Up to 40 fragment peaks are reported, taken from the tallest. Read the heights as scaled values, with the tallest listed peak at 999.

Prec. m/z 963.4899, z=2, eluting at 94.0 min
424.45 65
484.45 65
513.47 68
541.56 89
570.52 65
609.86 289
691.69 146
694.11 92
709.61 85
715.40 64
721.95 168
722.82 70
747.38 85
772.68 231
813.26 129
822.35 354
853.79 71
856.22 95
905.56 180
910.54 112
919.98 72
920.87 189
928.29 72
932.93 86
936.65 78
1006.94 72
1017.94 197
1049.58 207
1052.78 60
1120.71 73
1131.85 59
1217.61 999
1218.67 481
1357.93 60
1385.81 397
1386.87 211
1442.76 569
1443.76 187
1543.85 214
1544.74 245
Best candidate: GLIVTGPAPAGSGYDFFTR (confidence 99%)
PTMs: none
Calculated monoisotopic mass: 1924.9683 Da
Precursor mass error: -1.6 ppm
Explained intensity: 71%
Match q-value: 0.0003
Observed mass: 1924.965 Da
Explained peaks:
484.45 b5
513.47 a6
541.56 b6
570.52 y4
709.61 b8
721.95 y14++
772.68 y15++
813.26 y16-H2O++
822.35 y16++
905.56 y7
1049.58 y9
1120.71 y10
1217.61 y11
1218.67 y11 M+1
1385.81 y13
1386.87 y13 M+1
1442.76 y14
1443.76 y14 M+1
1543.85 y15
1544.74 y15 M+1

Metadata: Species in the dataset: Triticum aestivum and [Pennisetum] glaucum subsp. monodii. SDS/phenol protein extraction, SDS-PAGE pre-fractionation, in-gel trypsin digestion; 1 µg peptides on EASY-Spray C18 50 cm column, 90 min gradient, nESI-MS/MS on LTQ Orbitrap Elite, top-20 CID data-dependent acquisition; NSAF label-free quantification. Recorded for this sample: extract: total protein, SDS-PAGE pre-fractionated, in-gel tryptic digest. For digestion, trypsin was used. Instrument and fragmentation method: LTQ Orbitrap Elite, CID. MS2 resolution: low (0.5 m/z tolerance).